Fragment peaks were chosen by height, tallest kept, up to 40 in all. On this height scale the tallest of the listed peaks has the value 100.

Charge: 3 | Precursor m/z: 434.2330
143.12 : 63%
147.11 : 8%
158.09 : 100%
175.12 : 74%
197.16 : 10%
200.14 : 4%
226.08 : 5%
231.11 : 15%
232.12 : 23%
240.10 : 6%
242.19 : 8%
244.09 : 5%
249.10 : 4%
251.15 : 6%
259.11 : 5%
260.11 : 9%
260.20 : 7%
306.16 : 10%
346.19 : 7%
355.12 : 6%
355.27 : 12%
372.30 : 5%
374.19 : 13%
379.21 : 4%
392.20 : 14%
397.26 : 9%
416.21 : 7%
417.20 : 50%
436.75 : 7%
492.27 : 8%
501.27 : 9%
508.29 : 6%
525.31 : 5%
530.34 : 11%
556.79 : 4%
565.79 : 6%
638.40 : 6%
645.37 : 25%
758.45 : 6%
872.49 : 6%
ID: (cam)-LEENIDNIKR, fairly high
Chemical formula: C54H93N17O20
Calculated monoisotopic mass: 1299.6783 Da
Precursor mass error: -0.9 ppm
Explained intensity: 58%
Backbone bonds with an ion: 7 of 9
Protein match: DNA repair protein RAD50 (RAD50, Q92878)
Organism: Homo sapiens
Peaks accounted for:
143.12 : 63% [a1+]
147.11 : 8% [?]
158.09 : 100% [y1-NH3+]
175.12 : 74% [y1+]
197.16 : 10% [?]
200.14 : 4% [y3-NH3++]
226.08 : 5% [int EN-H2O]
231.11 : 15% [?]
232.12 : 23% [?]
240.10 : 6% [?]
242.19 : 8% [int IK]
244.09 : 5% [int EN]
249.10 : 4% [?]
251.15 : 6% [?]
259.11 : 5% [?]
260.11 : 9% [?]
260.20 : 7% [?]
306.16 : 10% [?]
346.19 : 7% [?]
355.12 : 6% [?]
355.27 : 12% [?]
372.30 : 5% [?]
374.19 : 13% [?]
379.21 : 4% [?]
392.20 : 14% [?]
397.26 : 9% [?]
416.21 : 7% [?]
417.20 : 50% [?]
436.75 : 7% [y7++]
492.27 : 8% [y8-H2O++]
501.27 : 9% [y8++]
508.29 : 6% [?]
525.31 : 5% [?]
530.34 : 11% [y4+]
556.79 : 4% [y9-H2O++]
565.79 : 6% [y9++]
638.40 : 6% [?]
645.37 : 25% [y5+]
758.45 : 6% [y6+]
872.49 : 6% [y7+]

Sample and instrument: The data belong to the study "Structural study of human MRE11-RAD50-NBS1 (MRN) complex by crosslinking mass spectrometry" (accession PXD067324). Organism(s): Homo sapiens. Crosslinking mass spectrometry of purified recombinant human MRE11-RAD50-NBS1 (MRN) complex bound to DNA in the presence of ATM, to support cryo-EM structural models of DNA end sensing. One crosslinked gel sample was injected twice with two stepped collision energy settings. Experimental condition: material: purified recombinant MRN complex with ATM and DNA; strain: Expi293F (expression host); treatment: BS3 crosslinking with 80 bp dsDNA, ATP and ATM; extract: in-gel trypsin digest. Cleaved with trypsin. For these measurements the instrument was Orbitrap Exploris 480. Charge deconvolution was applied to those fragments whose charge was readable.